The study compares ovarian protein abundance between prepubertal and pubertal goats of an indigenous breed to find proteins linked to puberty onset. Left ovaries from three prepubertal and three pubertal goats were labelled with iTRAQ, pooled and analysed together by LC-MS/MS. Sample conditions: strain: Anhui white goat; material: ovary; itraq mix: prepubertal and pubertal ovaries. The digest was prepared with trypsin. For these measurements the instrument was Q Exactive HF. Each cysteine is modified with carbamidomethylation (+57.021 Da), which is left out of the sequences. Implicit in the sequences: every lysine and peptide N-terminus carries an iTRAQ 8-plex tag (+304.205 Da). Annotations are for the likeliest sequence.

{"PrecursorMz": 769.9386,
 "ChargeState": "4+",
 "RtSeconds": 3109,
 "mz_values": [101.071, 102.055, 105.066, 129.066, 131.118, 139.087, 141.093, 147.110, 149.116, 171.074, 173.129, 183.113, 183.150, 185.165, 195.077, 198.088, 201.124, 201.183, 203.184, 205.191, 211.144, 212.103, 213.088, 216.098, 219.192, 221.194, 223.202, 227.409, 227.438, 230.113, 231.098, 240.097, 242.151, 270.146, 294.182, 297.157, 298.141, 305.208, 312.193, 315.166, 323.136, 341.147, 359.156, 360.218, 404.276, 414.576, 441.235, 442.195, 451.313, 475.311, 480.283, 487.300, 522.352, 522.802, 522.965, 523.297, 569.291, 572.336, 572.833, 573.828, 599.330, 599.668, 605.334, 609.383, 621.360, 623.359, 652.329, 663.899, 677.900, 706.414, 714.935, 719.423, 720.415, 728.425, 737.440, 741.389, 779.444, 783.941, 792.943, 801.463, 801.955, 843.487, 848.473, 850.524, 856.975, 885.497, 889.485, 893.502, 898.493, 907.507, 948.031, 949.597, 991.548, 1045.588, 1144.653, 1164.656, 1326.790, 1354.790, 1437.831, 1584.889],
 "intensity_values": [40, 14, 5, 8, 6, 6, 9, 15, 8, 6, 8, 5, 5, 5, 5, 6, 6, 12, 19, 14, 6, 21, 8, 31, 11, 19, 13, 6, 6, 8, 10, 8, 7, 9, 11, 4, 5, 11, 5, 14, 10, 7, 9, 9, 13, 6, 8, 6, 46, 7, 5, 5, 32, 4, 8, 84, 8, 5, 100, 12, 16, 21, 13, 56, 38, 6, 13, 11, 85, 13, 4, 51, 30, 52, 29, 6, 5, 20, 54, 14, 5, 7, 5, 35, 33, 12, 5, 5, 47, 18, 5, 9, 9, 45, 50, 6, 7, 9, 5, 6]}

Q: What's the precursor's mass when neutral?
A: 3075.725 Da [(m/z − 1.00728) × 4].

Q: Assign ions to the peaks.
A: y1 = 451.31, y2 = 522.35, y3 = 609.38, y4 = 737.44, y5 = 850.52, y6 = 949.60, b1 = 404.28, b2 = 475.31, b7 = 1045.59, b7++ = 523.30, b8 = 1144.65, b8++ = 572.83, b9++ = 621.36, b10 = 1354.79, b10++ = 677.90, b11++ = 728.43, b12 = 1584.89, b12++ = 792.94, b13++ = 856.98, b14++ = 907.51, y4-H2O = 719.42, y4-NH3 = 720.42, y4-H2O++ = 360.22, b11-H2O = 1437.83, b12-H2O++ = 783.94, b14-H2O++ = 898.49, b15-H2O++ = 948.03, b16-H2O++ = 991.55, a10 = 1326.79, int(TV-CO) = 173.13, int(TV-H2O) = 183.11, int(PL-CO) = 183.15, int(SQ-H2O) = 198.09, int(TV) = 201.12, int(PL) = 211.14, int(QT-H2O) = 212.10, int(SQ) = 216.10, int(QT) = 230.11, int(TE) = 231.10, int(LQ) = 242.15, int(VSQ) = 315.17, int(TEQ) = 359.16, int(PLTEQ) = 569.29, Imm-Q = 101.07, Imm-E = 102.06

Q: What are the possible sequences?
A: VALRGEDVPLTEQTVSQVLQSAK (prob. 99%)

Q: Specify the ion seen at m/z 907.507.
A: m/z 907.507 corresponds to b14++, i.e. the first 14 residues (VALRGEDVPLTEQT), charge 2+.

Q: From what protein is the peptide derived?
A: Coatomer subunit zeta (A0A8C2R2P8), residues 154 to 176; it is shared, with other genes numbering 3.

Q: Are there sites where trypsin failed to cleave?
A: 1, after R4.

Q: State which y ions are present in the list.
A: y1, y2, y3, y4, y5 and y6.